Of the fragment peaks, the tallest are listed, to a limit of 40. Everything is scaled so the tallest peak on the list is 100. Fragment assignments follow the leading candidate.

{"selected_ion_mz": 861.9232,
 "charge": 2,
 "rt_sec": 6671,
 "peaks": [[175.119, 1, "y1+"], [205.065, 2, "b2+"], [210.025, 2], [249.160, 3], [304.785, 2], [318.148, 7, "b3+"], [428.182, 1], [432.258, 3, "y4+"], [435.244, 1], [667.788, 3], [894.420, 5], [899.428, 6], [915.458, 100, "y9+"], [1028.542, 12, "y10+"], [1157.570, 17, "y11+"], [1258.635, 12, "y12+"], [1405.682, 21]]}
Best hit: M[+15.9949]GLFTELPSPSDVSAR
Confidence in the match: 99%
Calculated mass: 1721.8294 Da
Error: +1.4 ppm
Share of listed intensity explained: 78%
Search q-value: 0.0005
Protein's organism: Chlamydomonas reinhardtii
Observed mass: 1721.832 Da
Order taken from the database: M1-G2, P8-D12, V13-A15

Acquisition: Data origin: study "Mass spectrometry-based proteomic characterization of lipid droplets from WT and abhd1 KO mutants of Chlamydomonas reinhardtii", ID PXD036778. The specimen is from Chlamydomonas reinhardtii. Sample conditions: material: isolated lipid droplets; treatment: nitrogen starvation; genotype: abhd1-2 knockout. Proteolysis was carried out with trypsin. MS instrument: Q Exactive HF.